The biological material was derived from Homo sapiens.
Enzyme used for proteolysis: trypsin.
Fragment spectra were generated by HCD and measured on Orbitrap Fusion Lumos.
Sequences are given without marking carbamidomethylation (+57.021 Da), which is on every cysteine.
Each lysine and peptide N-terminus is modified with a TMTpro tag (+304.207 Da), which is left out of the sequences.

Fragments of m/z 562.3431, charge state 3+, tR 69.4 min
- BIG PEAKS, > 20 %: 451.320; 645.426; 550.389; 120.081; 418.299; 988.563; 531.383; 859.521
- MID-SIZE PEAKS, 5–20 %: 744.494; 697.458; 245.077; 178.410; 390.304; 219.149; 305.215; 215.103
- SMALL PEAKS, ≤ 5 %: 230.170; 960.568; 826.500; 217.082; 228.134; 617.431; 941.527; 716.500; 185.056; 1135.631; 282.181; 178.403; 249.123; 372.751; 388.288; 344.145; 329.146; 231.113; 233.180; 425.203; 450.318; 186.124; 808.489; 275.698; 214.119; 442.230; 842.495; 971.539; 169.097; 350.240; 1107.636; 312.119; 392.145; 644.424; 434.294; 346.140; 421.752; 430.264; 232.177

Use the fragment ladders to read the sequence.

From precursor m/z 562.3431 and charge 3+, the neutral mass comes to 1684.007 Da.

y ladder, read from the C-terminal end, beginning with water plus a proton (19.018):
y1 451.320: +432.302 = K(+304.21)
y2 550.389: +99.069 = V
y3 697.458: +147.069 = F
y4 826.500: +129.042 = E
y5 941.527: +115.027 = D
The last y ion falls 743.49 short of MH+, which corresponds to residues not identified by this step

The b ions, taken from the N-terminus, build up from a proton (1.007):
b1 418.299: +417.292 = L/I with the terminal +304.21
b2 531.383: +113.084 = L/I
b3 645.426: +114.043 = N
b4 744.494: +99.068 = V
b5 859.521: +115.027 = D
b6 988.563: +129.042 = E
b7 1135.631: +147.068 = F
Last b ion to whole peptide (MH+, less water): 531.37 = perhaps K(+304.21) + V (order unknown)

We match the spectrum to ILNVDEFVK, calculated mass 1684.006 Da. The ladders do not distinguish L from I.

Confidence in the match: 0.99
Explained peaks: 451.320 y(1), 645.426 b(3), 550.389 y(2), 120.081 Imm-F, 418.299 b(1), 988.563 b(6), 531.383 b(2), 859.521 b(5), 744.494 b(4), 697.458 y(3), 245.077 internal-DE, 390.304 a(1), 305.215 intact tag, 215.103 internal-VD, 960.568 a(6), 826.500 y(4), 217.082 internal-DE-CO, 228.134 internal-LN, 617.431 a(3), 941.527 y(5), 716.500 a(4), 1135.631 b(7), 344.145 internal-VDE, 329.146 internal-NVD, 186.124 internal-NV-CO, 808.489 y(4)-H2O, 275.698 y(2)++, 214.119 internal-NV, 442.230 internal-LNVD, 842.495 b(5)-NH3, 971.539 b(6)-NH3, 1107.636 a(7), 392.145 internal-DEF, 434.294 y(1)-NH3